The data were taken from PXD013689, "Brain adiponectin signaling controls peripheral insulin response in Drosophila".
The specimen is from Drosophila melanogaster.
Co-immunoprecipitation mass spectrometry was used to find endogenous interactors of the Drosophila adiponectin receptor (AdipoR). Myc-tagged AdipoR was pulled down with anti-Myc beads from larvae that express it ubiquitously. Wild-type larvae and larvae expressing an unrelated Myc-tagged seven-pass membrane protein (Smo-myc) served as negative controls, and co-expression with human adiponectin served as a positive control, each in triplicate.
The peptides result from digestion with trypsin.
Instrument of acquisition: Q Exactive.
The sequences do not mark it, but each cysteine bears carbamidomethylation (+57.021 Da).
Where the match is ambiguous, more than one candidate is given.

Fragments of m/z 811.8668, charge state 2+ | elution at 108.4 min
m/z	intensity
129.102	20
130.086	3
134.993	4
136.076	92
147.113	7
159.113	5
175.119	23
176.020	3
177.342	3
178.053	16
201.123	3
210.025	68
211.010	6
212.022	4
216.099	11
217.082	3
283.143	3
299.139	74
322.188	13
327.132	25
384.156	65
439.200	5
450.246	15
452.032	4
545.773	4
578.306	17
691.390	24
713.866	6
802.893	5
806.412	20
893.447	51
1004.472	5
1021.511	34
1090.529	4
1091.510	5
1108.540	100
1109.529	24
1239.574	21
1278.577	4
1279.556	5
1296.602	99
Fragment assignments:
175.119  y1 +R
322.188  y2 +F
450.246  y3 +Q
578.306  y4 +Q
691.390  y5 +L
806.412  y6 +D
893.447  y7 +S
1021.511  y8 +Q
1108.540  y9 +S
1239.574  y10 +M
1296.602  y11 +G
327.132  b2 +YY
384.156  b3 +G
1004.472  y8-NH3
1090.529  y9-H2O
1091.510  y9-NH3
545.773  y9-H2O++
299.139  a2
216.099  SQ internal
136.076  Y immonium
Best match: YYGMSQSDLQQFR, very high, 99%
Formula: C71H103N19O23S; Matched intensity: 78%; Bond coverage: 11 of 12; Organism: Drosophila melanogaster